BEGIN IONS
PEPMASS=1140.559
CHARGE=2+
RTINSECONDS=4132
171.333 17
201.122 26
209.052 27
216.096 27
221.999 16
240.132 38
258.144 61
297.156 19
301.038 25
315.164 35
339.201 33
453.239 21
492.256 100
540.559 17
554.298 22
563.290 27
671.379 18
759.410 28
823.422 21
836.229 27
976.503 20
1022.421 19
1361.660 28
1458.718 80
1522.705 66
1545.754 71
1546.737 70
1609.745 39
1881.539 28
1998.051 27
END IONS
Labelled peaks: y4 at 492.26 | y5 +A at 563.29 | y7 +M(+15.99)L at 823.42 | y14 at 1522.71 | y15 +S at 1609.75 | b3 +GVT at 258.14 | b7 at 671.38 | y7-CH4SO at 759.41 | y13-CH4SO at 1361.66 | y14-CH4SO at 1458.72 | y15-CH4SO at 1545.75 | b3-H2O at 240.13 | b4-H2O at 339.20 | b5-H2O at 453.24 | b6-H2O at 554.30 | int VT at 201.12 | int NT at 216.10 | int TVN-H2O at 297.16 | int TVN at 315.16
Peptide call: GVTVNTVSPGLTDTDM(+15.99)LAPGYR
Chance of being right: 0.90
Alternatives: none found
Chemical formula: C97H158N26O35S; Share of listed intensity explained: 72%; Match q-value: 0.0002; Organism: Nitrospira moscoviensis; Neutral mass: 2279.103 Da

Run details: The sample was obtained from Nitrospira moscoviensis. Sample details: run type: fraction series; strain: M-1; genome: NZ_CP011801.1; material: cells; medium: NOB mineral salts medium with nitrite; setting: membrane bioreactor, steady state; extract: soluble protein fraction, high pH reversed-phase fractionated; fraction: high pH fraction 5. Protease used: trypsin. MS/MS acquired on Q Exactive.